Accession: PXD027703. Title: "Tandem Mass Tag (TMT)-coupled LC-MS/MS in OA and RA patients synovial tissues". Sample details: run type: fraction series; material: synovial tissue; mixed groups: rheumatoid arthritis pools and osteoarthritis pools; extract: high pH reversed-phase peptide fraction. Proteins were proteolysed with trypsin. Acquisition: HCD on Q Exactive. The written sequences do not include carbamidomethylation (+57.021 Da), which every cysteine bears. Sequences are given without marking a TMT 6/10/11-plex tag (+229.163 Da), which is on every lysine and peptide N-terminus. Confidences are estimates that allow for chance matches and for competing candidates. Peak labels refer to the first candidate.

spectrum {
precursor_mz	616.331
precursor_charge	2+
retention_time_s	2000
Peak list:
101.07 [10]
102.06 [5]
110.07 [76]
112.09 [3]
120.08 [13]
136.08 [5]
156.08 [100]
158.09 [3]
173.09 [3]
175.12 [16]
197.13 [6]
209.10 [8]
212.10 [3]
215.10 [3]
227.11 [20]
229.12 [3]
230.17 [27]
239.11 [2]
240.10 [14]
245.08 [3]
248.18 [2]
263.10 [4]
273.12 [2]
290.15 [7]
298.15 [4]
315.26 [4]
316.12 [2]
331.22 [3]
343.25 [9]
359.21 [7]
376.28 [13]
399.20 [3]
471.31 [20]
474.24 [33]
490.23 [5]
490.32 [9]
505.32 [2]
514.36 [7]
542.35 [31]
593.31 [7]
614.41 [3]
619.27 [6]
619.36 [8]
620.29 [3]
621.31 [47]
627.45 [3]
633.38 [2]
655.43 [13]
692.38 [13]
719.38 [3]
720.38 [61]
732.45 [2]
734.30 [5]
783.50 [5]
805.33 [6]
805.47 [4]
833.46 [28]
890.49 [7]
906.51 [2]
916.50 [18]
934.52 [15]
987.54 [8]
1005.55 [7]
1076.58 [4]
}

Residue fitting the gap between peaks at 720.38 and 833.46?
The gap amounts to 113.08; the matching residue is leucine or isoleucine (L/I) at residue mass 113.08.

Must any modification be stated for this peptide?
Modifications to report: none.

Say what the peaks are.
156.08 -> y1, 227.11 -> y2, 298.15 -> y3, 399.20 -> y4, 359.21 -> b1, 474.24 -> b2, 621.31 -> b3, 720.38 -> b4, 833.46 -> b5, 934.52 -> b6, 1005.55 -> b7, 1076.58 -> b8, 209.10 -> y2-H2O, 916.50 -> b6-H2O, 987.54 -> b7-H2O, 331.22 -> a1, 593.31 -> a3, 692.38 -> a4, 805.47 -> a5, 906.51 -> a6, 173.09 -> int. TA, 263.10 -> int. DF, 102.06 -> immonium E, 110.07 -> immonium H, 120.08 -> immonium F, 230.17 -> whole tag

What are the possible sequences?
EDFVLTAAH (0.99)

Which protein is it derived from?
Cathepsin G (CTSG, P08311), residues 56 to 64.

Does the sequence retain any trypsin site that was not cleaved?
Zero.

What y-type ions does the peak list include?
y1, y2, y3 and y4.

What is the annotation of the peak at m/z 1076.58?
At m/z 1076.58: b8, corresponding to the first 8 residues (EDFVLTAA), charge 1+.